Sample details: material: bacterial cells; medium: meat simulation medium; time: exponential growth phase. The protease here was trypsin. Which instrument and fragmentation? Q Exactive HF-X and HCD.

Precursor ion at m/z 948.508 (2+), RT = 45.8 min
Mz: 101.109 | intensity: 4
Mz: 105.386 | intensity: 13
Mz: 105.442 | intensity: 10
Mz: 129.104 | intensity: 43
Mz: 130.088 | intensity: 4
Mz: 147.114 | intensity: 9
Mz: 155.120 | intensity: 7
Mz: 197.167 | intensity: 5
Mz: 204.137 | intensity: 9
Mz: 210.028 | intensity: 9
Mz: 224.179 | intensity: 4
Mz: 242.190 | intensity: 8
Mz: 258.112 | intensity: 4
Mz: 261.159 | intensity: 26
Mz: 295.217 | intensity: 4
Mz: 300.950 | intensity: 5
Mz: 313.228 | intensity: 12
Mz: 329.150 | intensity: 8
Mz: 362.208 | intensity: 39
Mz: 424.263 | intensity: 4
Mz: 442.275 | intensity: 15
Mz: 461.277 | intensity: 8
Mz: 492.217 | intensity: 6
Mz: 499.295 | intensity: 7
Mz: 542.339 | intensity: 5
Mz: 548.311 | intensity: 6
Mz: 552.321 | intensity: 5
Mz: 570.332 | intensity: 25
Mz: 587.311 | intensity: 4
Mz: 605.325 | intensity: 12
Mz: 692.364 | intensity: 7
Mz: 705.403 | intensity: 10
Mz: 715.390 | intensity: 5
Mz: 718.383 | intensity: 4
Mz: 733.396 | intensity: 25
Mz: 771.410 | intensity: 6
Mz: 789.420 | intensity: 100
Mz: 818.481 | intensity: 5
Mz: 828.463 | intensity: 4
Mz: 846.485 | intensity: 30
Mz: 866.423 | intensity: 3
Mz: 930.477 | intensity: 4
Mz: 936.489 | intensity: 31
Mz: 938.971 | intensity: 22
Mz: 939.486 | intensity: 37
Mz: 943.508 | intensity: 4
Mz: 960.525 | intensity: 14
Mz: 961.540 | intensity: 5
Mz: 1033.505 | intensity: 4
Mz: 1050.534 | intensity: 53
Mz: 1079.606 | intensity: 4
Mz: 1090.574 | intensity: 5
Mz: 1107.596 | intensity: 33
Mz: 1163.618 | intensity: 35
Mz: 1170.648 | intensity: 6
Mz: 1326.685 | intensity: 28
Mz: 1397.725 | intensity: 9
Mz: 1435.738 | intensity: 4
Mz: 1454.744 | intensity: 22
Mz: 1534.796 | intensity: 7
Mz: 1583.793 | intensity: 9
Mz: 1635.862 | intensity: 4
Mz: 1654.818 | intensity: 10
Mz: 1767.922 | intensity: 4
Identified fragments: y1+ +K at 147.114; y2+ +G at 204.137; y3+ +G at 261.159; y4+ +T at 362.208; y5+ +V at 461.277; y6+ +S at 548.311; y8+ +SG at 692.364; y9+ +P at 789.420; y10+ +F at 936.489; y11+ +N at 1050.534; y12+ +I at 1163.618; y13+ +Y at 1326.685; y14+ +A at 1397.725; y15+ +G at 1454.744; y16+ +E at 1583.793; y17+ +A at 1654.818; y18+ +L at 1767.922; b2+ +KL at 242.190; b3+ +A at 313.228; b4+ +E at 442.275; b5+ +G at 499.295; b6+ +A at 570.332; b7+ +Y at 733.396; b8+ +I at 846.485; b9+ +N at 960.525; b10+ +F at 1107.596; b14+ at 1435.738; b15+ +V at 1534.796; b16+ +T at 1635.862; y1-H2O+ at 129.104; y1-NH3+ at 130.088; y9-H2O+ at 771.410; y11-NH3+ at 1033.505; b2-H2O+ at 224.179; b3-H2O+ at 295.217; b4-H2O+ at 424.263; b6-H2O+ at 552.321; b7-H2O+ at 715.390; b9-NH3+ at 943.508; b10-NH3+ at 1090.574; a1+ at 101.109; a6+ at 542.339; a7+ at 705.403; a8+ at 818.481; a10+ at 1079.606; int. AEG at 258.112; int. AEGA at 329.150
Matches:
1. KLAEGAYINFPSGSVTGGK (99%)
Modifications: none
Bond coverage: 17 of 18
Protein: PTS mannose/fructose/sorbose transporter family subunit IID (KII88_09050, A0AB35G1J2)
Location: 213-231